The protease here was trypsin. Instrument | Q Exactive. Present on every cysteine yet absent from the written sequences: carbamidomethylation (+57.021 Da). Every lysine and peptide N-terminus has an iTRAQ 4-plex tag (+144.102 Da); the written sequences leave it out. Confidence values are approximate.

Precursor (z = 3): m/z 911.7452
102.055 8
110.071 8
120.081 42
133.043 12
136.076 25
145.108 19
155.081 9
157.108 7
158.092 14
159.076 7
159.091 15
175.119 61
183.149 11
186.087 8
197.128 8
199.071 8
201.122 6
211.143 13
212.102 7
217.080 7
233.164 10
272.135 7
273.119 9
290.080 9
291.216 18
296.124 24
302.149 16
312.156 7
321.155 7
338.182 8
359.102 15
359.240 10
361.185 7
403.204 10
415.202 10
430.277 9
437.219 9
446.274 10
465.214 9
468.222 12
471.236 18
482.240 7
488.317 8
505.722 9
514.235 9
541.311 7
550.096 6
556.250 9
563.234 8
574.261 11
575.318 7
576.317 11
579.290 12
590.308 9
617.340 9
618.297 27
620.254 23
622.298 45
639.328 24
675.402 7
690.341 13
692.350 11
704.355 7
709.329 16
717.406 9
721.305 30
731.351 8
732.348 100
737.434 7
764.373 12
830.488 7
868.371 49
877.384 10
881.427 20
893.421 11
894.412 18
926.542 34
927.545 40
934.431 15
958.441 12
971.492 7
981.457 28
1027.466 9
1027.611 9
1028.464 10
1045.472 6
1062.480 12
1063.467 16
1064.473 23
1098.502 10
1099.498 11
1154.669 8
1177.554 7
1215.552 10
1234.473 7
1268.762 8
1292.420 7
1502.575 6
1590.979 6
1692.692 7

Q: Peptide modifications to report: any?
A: No.

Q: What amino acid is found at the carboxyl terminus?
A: Arginine, symbol R.

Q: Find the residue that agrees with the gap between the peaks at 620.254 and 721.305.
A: Observed difference: 101.051. Matching residue: threonine (T). Residue mass: 101.048.

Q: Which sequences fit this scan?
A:
- YYFNPESALCESFIFTGCGGNR	99%

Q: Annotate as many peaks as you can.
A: 102.055 -> E immonium; 120.081 -> F immonium; 133.043 -> C(cam) immonium; 136.076 -> Y immonium; 145.108 -> intact tag; 157.108 -> y1-H2O; 158.092 -> y1-NH3; 175.119 -> y1; 272.135 -> y2-NH3; 403.204 -> y4; 471.236 -> b2; 556.250 -> y10-NH3 2+; 563.234 -> y5; 590.308 -> a3; 618.297 -> b3; 620.254 -> y6; 704.355 -> a4; 721.305 -> y7; 732.348 -> b4; 868.371 -> y8; 958.441 -> b6; 981.457 -> y9; 1027.466 -> b7-H2O; 1028.464 -> b7-H2O 13C; 1045.472 -> b7; 1098.502 -> b8-H2O; 1099.498 -> b8-H2O 13C; 1215.552 -> y11

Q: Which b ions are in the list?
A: b2, b3, b4, b6 and b7.